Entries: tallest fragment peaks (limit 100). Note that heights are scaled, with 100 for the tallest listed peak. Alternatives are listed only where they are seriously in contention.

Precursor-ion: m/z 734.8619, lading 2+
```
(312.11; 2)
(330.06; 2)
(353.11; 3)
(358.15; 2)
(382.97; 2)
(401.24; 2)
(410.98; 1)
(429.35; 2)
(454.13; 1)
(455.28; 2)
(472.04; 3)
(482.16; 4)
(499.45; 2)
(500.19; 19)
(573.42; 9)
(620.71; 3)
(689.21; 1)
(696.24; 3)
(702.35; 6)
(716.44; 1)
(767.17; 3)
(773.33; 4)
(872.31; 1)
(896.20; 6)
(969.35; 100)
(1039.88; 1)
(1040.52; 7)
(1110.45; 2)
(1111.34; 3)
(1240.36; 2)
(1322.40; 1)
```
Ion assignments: y5 at 573.42; y6 +E at 702.35; y7 +A at 773.33; y9 +PV at 969.35; y10 +A at 1040.52; y11 +A at 1111.34; y12^2 +E at 620.71; b3 +VEE at 358.15; b5 +AA at 500.19; b7 +PV at 696.24; b8 +A at 767.17; b9 +E at 896.20; b5-H2O at 482.16; a5 at 472.04
Suggested sequence: VEEAAPVAEPEAEK 99%
Mods: none
Error: -0.0 ppm
Intensity explained: 86%
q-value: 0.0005
Source protein: Os09g0484200 protein (Os09g0484200, Q0J0T7)
Residues: 134-147
Organism: Oryza sativa
Observed mass: 1467.709 Da
Stretches of unproven order: V1-E2, P6-V7, P10-K14

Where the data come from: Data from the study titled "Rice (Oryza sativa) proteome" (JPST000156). The sample was obtained from Oryza sativa. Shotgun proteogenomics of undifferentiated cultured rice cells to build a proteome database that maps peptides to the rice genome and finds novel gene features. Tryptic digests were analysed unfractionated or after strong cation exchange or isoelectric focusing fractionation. The proteins were cleaved with trypsin. Instrument for these spectra: LTQ Orbitrap. Fragment masses are of low resolution, good to about 0.5 m/z.